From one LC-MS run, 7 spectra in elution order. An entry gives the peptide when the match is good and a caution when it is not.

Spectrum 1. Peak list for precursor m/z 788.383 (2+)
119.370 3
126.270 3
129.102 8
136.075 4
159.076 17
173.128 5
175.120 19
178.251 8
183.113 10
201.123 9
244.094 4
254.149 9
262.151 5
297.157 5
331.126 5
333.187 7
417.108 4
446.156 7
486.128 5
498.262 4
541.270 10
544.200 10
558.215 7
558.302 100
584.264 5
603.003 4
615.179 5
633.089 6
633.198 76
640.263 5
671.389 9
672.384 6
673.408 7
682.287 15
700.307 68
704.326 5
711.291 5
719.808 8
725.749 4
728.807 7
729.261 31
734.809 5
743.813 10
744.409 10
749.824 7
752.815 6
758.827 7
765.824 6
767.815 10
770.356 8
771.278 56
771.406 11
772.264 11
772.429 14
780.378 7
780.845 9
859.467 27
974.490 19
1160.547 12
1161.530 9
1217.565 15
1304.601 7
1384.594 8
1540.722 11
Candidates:
1) LSASGE(cam)DSTIPQASR | moderate
Neutral mass: 1574.751 Da
Assigned peaks: 558.30 y5 | 859.47 y8 | 175.12 y1 | 974.49 y9 | 1217.57 y11 | 772.43 y7 | 1160.55 y10 | 183.11 b2-H2O | 541.27 y5-NH3 | 671.39 y6 | 201.12 b2 | 254.15 b3-H2O | 1304.60 y12 | 333.19 y3 | 173.13 a2 | 584.26 b6-H2O | 262.15 y2 | 331.13 SGE(cam) internal | 297.16 PQA internal

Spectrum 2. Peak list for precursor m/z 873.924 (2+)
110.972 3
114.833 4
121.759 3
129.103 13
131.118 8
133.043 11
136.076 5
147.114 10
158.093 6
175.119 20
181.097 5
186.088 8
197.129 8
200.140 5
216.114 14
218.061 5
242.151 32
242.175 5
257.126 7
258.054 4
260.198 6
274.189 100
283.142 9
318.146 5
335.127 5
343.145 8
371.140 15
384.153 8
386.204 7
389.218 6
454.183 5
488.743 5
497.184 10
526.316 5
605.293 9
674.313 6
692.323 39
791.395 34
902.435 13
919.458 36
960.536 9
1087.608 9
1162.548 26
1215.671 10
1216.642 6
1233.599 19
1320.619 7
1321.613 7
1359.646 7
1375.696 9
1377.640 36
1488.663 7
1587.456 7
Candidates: none found
Neutral mass: 1745.833 Da

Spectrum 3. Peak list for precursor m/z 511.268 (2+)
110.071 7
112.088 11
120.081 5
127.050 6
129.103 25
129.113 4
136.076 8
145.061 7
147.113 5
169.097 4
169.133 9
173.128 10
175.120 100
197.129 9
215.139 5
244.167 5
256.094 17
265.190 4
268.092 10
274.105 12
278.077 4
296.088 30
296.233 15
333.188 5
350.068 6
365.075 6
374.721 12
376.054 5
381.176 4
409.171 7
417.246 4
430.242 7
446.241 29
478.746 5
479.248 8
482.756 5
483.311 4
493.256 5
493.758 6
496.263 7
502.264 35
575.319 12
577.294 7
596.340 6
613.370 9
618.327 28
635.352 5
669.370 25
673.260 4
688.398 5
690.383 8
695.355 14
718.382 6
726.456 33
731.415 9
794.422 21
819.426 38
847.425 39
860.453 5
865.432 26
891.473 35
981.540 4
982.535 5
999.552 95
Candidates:
1) GSELPVLER plus a sodium ion in place of a proton (+21.982 Da), site not determined | strong
Protein: Threonine--tRNA ligase, mitochondrial (TARS2, Q9BW92) | Neutral mass: 1020.521 Da
Assigned peaks: 175.12 y1 | 847.43 b8 | 819.43 a8 | 502.26 precursor-H2O^2 | 726.46 y6 | 296.09 b3 | 112.09 immonium R-NH3 | 268.09 a3 | 613.37 y5 | 690.38 a7 | 145.06 b2 | 430.24 y7-H2O^2 | 409.17 b4 | 718.38 b7 | 596.34 y5-NH3 | 127.05 b2-H2O | 860.45 y7-NH3 | 482.76 y8^2 | 129.11 immonium R | 417.25 y3 | 278.08 b3-H2O | 381.18 a4

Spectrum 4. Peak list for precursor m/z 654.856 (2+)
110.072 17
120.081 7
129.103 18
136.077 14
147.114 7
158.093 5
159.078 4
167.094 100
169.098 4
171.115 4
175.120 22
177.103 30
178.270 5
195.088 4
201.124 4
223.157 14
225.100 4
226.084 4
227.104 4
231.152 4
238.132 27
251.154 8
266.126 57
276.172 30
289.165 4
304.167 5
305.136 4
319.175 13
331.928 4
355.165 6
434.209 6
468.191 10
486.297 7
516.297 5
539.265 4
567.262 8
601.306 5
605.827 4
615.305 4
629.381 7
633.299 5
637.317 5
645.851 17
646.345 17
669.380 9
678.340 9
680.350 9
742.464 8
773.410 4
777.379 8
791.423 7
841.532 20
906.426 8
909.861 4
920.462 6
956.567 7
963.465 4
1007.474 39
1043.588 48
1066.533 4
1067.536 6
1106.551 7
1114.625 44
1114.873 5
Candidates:
1) H(cam)ASDVLLNLNR | moderate
2) (cam)-HASDVLLNLNR | very weak
Too few site-determining ions to place the modification firmly.
Protein: B-cell lymphoma 6 protein (BCL6, P41182) | Neutral mass: 1307.697 Da
Assigned peaks (best match): 167.09 a1 | 266.13 b2 | 1043.59 y9 | 1114.63 y10 | 238.13 a2 | 175.12 y1 | 841.53 y7 | 110.07 immonium H | 645.85 precursor-H2O^2 | 646.35 precursor-NH3^2 | 468.19 b4 | 680.35 b6 | 742.46 y6 | 567.26 b5 | 629.38 y5 | 956.57 y8 | 516.30 y4 | 158.09 y1-NH3 | 289.17 y2 | 159.08 AS internal | 539.27 a5

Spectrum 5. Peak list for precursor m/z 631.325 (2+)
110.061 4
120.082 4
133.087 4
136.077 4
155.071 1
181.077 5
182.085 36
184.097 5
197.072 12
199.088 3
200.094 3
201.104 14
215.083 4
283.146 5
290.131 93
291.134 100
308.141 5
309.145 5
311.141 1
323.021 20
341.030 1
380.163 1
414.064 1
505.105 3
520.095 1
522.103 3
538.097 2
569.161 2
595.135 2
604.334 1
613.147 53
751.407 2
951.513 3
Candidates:
1) FYSIFTDQLK | weak
Neutral mass: 1260.635 Da
Assigned peaks: 283.15 a2 | 120.08 immonium F | 136.08 immonium Y | 951.51 y8 | 751.41 y6 | 604.33 y5 | 380.16 b3-H2O | 311.14 b2

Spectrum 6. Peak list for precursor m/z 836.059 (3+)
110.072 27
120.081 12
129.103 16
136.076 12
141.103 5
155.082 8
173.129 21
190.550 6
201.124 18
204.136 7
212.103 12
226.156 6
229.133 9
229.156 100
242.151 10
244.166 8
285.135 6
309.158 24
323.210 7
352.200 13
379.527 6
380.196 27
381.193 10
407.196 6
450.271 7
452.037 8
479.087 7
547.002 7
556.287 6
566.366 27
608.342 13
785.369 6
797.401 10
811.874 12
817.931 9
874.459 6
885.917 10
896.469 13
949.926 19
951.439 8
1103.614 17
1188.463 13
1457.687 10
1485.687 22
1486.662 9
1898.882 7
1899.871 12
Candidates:
1) EEERPSSEDEIALHFEPPNAPL | weak
Neutral mass: 2505.155 Da
Assigned peaks: 229.16 y2 | 110.07 immonium H | 380.20 PPNA internal | 309.16 PPN internal | 1485.69 b13 | 949.93 b16^2 | 1188.46 b10 | 608.34 y6 | 120.08 immonium F | 811.87 b14^2 | 1457.69 a13

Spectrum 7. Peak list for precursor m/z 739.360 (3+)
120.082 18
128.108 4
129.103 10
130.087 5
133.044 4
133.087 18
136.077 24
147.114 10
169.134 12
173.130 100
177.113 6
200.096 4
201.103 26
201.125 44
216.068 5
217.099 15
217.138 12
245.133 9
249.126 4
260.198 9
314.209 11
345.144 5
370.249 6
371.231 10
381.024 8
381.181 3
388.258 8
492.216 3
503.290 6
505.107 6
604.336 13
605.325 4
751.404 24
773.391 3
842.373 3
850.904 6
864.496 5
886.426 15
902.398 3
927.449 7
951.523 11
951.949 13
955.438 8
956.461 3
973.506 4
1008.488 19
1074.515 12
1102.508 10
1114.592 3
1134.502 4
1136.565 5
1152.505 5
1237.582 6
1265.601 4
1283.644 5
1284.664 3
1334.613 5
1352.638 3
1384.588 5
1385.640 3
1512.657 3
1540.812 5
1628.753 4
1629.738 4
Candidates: no confident match
Neutral mass: 2215.058 Da

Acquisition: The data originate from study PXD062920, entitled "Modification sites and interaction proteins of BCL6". The sample is from Homo sapiens. BCL6 immunoprecipitation, gel band excision, in-gel trypsin digestion; LC-MS/MS on Orbitrap Fusion Lumos. Sample details: material: BCL6 immunocomplex gel band; extract: BCL6 immunoprecipitation, in-gel trypsin digest; treatment: bait: BCL6. The digest was prepared with trypsin. Data were collected with HCD fragmentation on Orbitrap Fusion Lumos.